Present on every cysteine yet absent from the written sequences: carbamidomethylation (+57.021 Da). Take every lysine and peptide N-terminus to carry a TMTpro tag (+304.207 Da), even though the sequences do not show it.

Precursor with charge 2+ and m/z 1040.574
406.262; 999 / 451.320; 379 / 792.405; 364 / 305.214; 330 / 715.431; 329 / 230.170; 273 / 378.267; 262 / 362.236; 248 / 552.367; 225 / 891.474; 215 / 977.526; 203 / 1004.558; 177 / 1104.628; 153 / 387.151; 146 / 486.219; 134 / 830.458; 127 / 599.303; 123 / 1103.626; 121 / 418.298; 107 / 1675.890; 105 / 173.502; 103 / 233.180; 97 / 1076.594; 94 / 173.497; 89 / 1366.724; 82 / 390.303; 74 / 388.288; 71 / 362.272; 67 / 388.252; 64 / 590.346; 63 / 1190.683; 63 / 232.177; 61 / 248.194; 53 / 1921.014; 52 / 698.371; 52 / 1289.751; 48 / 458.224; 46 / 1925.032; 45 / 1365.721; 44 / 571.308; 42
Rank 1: TPSSDVLVFDYTK
How sure: 99%
PTMs: only the fixed ones
Chemical formula: C83[13C]14H152N16[15N]4O29
Calculated monoisotopic mass: 2079.1385 Da
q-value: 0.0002
Order not shown by the fragments: P2-S3, S4-D5
Peaks accounted for:
b1+: 406.262
y1+: 451.320
b5+: 792.405
tag ion: 305.214
y3+: 715.431
a1+: 378.267
y2+: 552.367
b6+: 891.474
y5+: 977.526
b7+: 1004.558
b8+ isotope: 1104.628
int. PSSD: 387.151
int. PSSDV: 486.219
y4+: 830.458
int. PSSDVL: 599.303
b8+: 1103.626
y6+: 1076.594
b3+: 590.346
b10+: 1365.721

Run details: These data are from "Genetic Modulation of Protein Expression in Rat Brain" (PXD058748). The sample material stems from Rattus norvegicus. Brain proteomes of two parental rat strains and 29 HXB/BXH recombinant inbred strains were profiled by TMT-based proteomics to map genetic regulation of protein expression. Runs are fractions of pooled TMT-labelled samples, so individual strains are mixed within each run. Recorded for this sample: material: whole brain. Peptides were produced with trypsin as the protease. MS/MS on Orbitrap Fusion, fragmentation by HCD.